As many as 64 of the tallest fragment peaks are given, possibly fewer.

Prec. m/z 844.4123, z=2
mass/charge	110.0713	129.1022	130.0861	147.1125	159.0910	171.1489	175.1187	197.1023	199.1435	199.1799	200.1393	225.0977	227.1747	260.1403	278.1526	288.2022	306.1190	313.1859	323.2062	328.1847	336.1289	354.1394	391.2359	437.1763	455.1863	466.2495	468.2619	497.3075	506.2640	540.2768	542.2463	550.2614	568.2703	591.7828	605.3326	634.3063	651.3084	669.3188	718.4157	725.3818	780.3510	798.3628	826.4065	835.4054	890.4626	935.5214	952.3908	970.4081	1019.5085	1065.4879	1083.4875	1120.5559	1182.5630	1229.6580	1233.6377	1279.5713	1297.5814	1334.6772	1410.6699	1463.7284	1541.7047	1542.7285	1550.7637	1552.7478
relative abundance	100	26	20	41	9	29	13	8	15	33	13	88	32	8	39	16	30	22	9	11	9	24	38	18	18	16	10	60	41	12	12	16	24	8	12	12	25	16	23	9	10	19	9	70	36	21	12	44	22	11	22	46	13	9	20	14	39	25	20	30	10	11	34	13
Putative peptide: HSETLTEGDLVDLMK (99%)
Mods: none | Molecular formula: C71H118N18O27S | Monoisotopic mass: 1686.8135 Da | Mass error: -2.0 ppm | Cleavages seen: 13 of 14 | Neutral mass: 1686.810 Da
Annotated peaks: Imm-H = 110.0713, y1-H2O = 129.1022, y1-NH3 = 130.0861, y1 = 147.1125, a2 = 197.1023, b2 = 225.0977, y2-H2O = 260.1403, y2 = 278.1526, int. DLV = 328.1847, b3-H2O = 336.1289, b3 = 354.1394, y3 = 391.2359, b4-H2O = 437.1763, b4 = 455.1863, y4 = 506.2640, a5 = 540.2768, b10²⁺ = 542.2463, b5-H2O = 550.2614, b5 = 568.2703, b11²⁺ = 591.7828, y5 = 605.3326, b6-H2O = 651.3084, b6 = 669.3188, y6 = 718.4157, b7-H2O = 780.3510, b7 = 798.3628, precursor-H2O²⁺ = 835.4054, y8 = 890.4626, b9-H2O = 952.3908, b9 = 970.4081, y9 = 1019.5085, b10-H2O = 1065.4879, b10 = 1083.4875, y10 = 1120.5559, b11 = 1182.5630, y11 = 1233.6377, b12-H2O = 1279.5713, b12 = 1297.5814, y12 = 1334.6772, b13 = 1410.6699, y13 = 1463.7284, b14 = 1541.7047, y14 = 1550.7637

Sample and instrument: The sample is from Homo sapiens. Fragmentation used: HCD.